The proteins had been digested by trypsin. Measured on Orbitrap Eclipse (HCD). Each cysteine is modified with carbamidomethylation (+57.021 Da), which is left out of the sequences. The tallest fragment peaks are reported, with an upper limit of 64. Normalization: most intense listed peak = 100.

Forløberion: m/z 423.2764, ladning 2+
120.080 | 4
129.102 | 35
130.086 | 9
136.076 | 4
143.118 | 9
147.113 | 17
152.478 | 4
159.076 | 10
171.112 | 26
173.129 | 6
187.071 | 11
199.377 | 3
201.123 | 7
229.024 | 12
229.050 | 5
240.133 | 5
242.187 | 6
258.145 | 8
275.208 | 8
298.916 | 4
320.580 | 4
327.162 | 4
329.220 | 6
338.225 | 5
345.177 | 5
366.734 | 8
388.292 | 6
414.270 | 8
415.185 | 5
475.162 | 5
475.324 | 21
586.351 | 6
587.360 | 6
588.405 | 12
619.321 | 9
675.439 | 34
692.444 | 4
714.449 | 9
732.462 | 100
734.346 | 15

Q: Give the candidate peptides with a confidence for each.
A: LGSLSLKK [99%]

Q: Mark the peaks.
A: 129.102 [y1-H2O], 130.086 [y1-NH3], 143.118 [a2], 147.113 [y1], 171.112 [b2], 173.129 [internal SL-CO], 201.123 [internal SL], 240.133 [b3-H2O], 242.187 [internal LK], 258.145 [b3], 275.208 [y2], 329.220 [y6-H2O^2], 338.225 [y6^2], 345.177 [internal GSLS], 366.734 [y7^2], 388.292 [y3], 414.270 [p-H2O^2], 475.324 [y4], 588.405 [y5], 675.439 [y6], 714.449 [y7-H2O], 732.462 [y7]

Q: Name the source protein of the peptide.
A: Ras-specific guanine nucleotide-releasing factor 1 (RASGRF1, Q13972), residues 479 to 486; the same sequence is also encoded elsewhere (other genes: 1).

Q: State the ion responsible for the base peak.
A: The signal at m/z 732.462 is annotated y7: the last 7 residues (GSLSLKK), charge 1+.

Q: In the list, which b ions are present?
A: b2 and b3.

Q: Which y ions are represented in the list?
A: y1, y2, y3, y4, y5, y6 and y7.